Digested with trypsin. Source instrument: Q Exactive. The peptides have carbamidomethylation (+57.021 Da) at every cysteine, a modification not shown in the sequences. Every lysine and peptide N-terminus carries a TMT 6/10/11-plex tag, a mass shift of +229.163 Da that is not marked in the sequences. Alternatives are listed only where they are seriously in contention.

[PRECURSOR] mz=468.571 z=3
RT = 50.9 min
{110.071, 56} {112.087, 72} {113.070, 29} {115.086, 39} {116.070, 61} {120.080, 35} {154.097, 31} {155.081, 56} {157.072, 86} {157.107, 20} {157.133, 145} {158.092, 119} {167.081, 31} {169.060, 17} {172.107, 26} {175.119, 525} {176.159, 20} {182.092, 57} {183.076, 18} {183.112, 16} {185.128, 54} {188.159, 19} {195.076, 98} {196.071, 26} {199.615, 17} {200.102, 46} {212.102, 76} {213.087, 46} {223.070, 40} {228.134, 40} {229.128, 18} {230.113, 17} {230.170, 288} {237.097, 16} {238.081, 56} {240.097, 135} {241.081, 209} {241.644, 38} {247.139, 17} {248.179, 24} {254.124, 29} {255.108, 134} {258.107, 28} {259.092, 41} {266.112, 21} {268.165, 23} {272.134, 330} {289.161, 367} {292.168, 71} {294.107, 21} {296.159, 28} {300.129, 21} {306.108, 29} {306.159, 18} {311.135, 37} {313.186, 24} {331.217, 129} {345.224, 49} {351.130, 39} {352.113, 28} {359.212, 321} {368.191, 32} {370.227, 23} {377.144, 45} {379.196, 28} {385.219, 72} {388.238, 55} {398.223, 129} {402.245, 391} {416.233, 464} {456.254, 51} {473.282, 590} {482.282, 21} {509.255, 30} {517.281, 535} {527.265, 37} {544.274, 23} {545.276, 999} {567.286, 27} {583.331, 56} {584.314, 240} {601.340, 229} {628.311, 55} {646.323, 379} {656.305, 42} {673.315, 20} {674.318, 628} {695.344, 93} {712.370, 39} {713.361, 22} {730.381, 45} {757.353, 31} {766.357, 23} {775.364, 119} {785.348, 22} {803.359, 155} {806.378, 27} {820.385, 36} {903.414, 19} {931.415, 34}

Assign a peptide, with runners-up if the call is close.
EGEEEQAINR
Confidence: firm, 99%

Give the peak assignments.
175.119 y1, 289.161 y2, 402.245 y3, 473.282 y4, 601.340 y5, 730.381 y6, 359.212 b1, 416.233 b2, 545.276 b3, 674.318 b4, 803.359 b5, 931.415 b6, 157.107 y1-H2O, 158.092 y1-NH3, 272.134 y2-NH3, 385.219 y3-NH3, 456.254 y4-NH3, 584.314 y5-NH3, 712.370 y6-H2O, 713.361 y6-NH3, 398.223 b2-H2O, 527.265 b3-H2O, 656.305 b4-H2O, 785.348 b5-H2O, 331.217 a1, 388.238 a2, 517.281 a3, 646.323 a4, 775.364 a5, 157.133 internal AI-CO, 172.107 internal QA-CO, 185.128 internal AI, 200.102 internal QA, 228.134 internal IN, 230.113 internal EQ-CO, 240.097 internal EQ-H2O, 241.081 internal EE-H2O, 258.107 internal EQ, 259.092 internal EE, 313.186 internal QAI, 112.087 imm R-NH3, 230.170 cleaved tag

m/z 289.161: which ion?
The peak at m/z 289.161 belongs to y2, i.e. the last 2 residues (NR), charge 1+.

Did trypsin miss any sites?
Missed sites: 0.

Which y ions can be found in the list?
y1, y2, y3, y4, y5 and y6.